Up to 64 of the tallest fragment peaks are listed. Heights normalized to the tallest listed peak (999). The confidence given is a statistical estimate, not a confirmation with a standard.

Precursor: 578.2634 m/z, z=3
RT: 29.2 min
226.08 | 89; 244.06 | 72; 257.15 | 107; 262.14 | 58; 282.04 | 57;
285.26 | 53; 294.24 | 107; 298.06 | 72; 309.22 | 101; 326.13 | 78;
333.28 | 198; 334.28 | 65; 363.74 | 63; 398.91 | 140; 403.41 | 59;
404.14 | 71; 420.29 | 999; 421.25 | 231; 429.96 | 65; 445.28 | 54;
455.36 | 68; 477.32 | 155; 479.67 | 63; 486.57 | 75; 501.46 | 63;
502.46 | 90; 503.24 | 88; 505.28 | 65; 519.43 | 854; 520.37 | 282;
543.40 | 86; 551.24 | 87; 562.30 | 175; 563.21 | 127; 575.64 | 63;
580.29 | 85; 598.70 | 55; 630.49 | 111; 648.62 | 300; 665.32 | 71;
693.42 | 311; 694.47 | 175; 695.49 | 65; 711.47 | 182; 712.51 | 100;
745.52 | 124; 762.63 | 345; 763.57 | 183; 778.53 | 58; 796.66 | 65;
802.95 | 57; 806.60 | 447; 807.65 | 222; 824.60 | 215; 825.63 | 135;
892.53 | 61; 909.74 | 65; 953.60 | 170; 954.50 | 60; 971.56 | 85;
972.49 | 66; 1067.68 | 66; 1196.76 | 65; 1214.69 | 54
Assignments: 333.28 = y3 +GTR; 420.29 = y4 +S; 519.43 = y5 +V; 648.62 = y6 +E; 762.63 = y7 +N; 909.74 = y8 +M[Oxidation]; 455.36 = y8++; 580.29 = b6; 711.47 = b7 +M; 824.60 = b8 +L; 971.56 = b9 +M[Oxidation]; 486.57 = b9++; 543.40 = b10++ +N; 1214.69 = b11 +E; 403.41 = y4-NH3; 501.46 = y5-H2O; 502.46 = y5-NH3; 630.49 = y6-H2O; 745.52 = y7-NH3; 892.53 = y8-NH3; 505.28 = b5-H2O; 562.30 = b6-H2O; 693.42 = b7-H2O; 806.60 = b8-H2O; 953.60 = b9-H2O; 477.32 = b9-H2O++; 1067.68 = b10-H2O; 421.25 = y4 13C; 520.37 = y5 13C; 712.51 = b7 13C; 763.57 = y7 13C; 807.65 = b8-H2O 13C; 825.63 = b8 13C; 954.50 = b9-H2O 13C; 972.49 = b9 13C
Suggested sequence: EGAQHGMLM[Oxidation]NEVSGTR, 99%
Elemental formula: C68H113N23O26S2; Monoisotopic mass: 1731.7669 Da; Share of listed intensity explained: 75%; Order not shown by the fragments: E1-G6, G14-R16

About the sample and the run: The specimen is from Arabidopsis thaliana. The digestion used trypsin. Acquisition details: instrument Orbitrap Fusion, fragmentation HCD. Low-resolution MS/MS; allow 0.5 m/z on fragment masses.